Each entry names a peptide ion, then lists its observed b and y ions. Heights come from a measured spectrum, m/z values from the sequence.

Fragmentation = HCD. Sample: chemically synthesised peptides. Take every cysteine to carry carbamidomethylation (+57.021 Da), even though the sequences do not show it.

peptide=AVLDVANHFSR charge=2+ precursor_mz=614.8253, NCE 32
171.113 87 b2+
175.119 11 y1+
262.151 13 y2+
284.197 11 b3+
330.664 5 y5++
366.183 11 y6++
399.224 36 b4+
409.219 17 y3+
415.717 34 y7++
473.230 29 y8++
498.292 5 b5+
529.773 80 y9++
546.278 23 y4+
569.329 1 b6+
579.307 10 y10++
660.321 39 y5+
683.372 2 b7+
731.358 97 y6+
820.431 3 b8+
830.427 57 y7+
945.454 100 y8+
967.500 2 b9+
1058.538 84 y9+

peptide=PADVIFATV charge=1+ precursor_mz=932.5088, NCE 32
169.097 6 b2+
219.134 3 y2+
284.124 64 b3+
290.171 2 y3+
383.193 100 b4+
496.277 35 b5+
643.345 16 b6+
714.382 7 b7+
815.430 2 b8+

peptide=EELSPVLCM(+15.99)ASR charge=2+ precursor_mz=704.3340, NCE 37
175.119 13 y1+
259.092 100 b2+
262.151 6 y2+
333.188 10 y3+
372.177 10 b3+
377.173 3 y6++
459.209 3 b4+
475.233 19 y8++
480.223 8 y4+
640.254 29 y5+
753.338 45 y6+
852.407 16 y7+
949.459 44 y8+
1036.491 15 y9+
1149.575 3 y10+

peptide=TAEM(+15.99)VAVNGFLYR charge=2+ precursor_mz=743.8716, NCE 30
173.092 27 b2+
175.119 18 y1+
302.135 24 b3+
338.182 14 y2+
449.170 22 b4+
451.266 4 y3+
548.238 9 b5+
619.276 5 b6+
655.356 22 y5+
769.399 51 y6+
868.468 48 y7+
939.505 100 y8+
1038.573 41 y9+
1185.609 5 y10+

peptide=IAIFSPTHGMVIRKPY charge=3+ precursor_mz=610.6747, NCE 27
182.081 16 y1+
185.128 58 b2+
279.134 26 y2+
298.213 15 b3+
407.229 2 y3+
445.281 1 b4+
550.805 8 y9++
563.330 3 y4+
601.329 5 y10++
649.856 42 y11++
676.414 3 y5+
693.372 68 y12++
766.906 100 y13++
775.482 2 y6+
776.445 1 b14++
823.448 78 y14++
858.966 45 y15++
906.523 2 y7+
963.544 6 y8+
1298.704 2 y11+

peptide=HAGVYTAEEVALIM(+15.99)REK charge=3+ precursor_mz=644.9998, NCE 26
209.103 44 b2+
479.717 11 b9++
529.251 22 b10++
564.770 22 b11++
579.292 11 y4+
692.376 22 y5+
700.341 11 b7+
784.903 22 y13++
805.460 11 y6+
862.948 100 y15++
876.497 33 y7+
898.467 56 y16++
958.427 33 b9+

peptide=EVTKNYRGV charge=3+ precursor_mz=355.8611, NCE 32
118.086 4 y1+
175.108 3 y2+
331.209 19 y3+
368.709 12 y6++
419.233 10 y7++
494.272 43 y4+
608.315 100 y5+
736.410 8 y6+
837.458 2 y7+

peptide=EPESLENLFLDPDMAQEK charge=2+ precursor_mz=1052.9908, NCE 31
147.113 3 y1+
227.103 7 b2+
276.155 3 y2+
404.214 10 y3+
443.177 3 b4+
475.251 15 y4+
556.261 7 b5+
606.292 17 y5+
685.304 3 b6+
721.319 3 y6+
799.347 7 b7+
818.371 100 y7+
912.431 8 b8+
933.398 32 y8+
988.469 3 y17++
1046.482 25 y9+
1059.499 3 b9+
1193.551 44 y10+
1287.610 3 b11+
1306.635 11 y11+
1420.678 10 y12+
1549.720 6 y13+

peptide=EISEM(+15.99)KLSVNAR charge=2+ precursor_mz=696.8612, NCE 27
175.119 9 y1+
243.134 11 b2+
246.156 3 y2+
360.199 11 y3+
459.209 3 b4+
459.267 11 y4+
467.761 17 y8++
532.282 11 y9++
546.299 49 y5+
575.798 100 y10++
606.244 6 b5+
632.340 23 y11++
659.383 51 y6+
787.478 34 y7+
847.423 14 b7+
934.514 20 y8+
1063.556 6 y9+
1150.589 23 y10+

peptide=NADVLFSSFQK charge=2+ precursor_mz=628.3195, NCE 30
147.113 29 y1+
186.087 88 b2+
275.171 9 y2+
301.114 62 b3+
372.190 12 y6++
400.183 24 b4+
422.240 15 y3+
478.266 15 y8++
509.272 18 y4+
513.267 6 b5+
596.304 41 y5+
743.372 91 y6+
856.456 100 y7+
955.525 38 y8+
1070.552 79 y9+

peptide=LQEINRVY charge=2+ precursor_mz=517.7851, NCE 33
182.081 7 y1+
242.150 26 b2+
281.150 1 y2+
371.193 7 b3+
377.714 2 b6++
437.251 4 y3+
551.294 22 y4+
664.378 30 y5+
754.421 3 b6+
793.420 100 y6+
921.479 13 y7+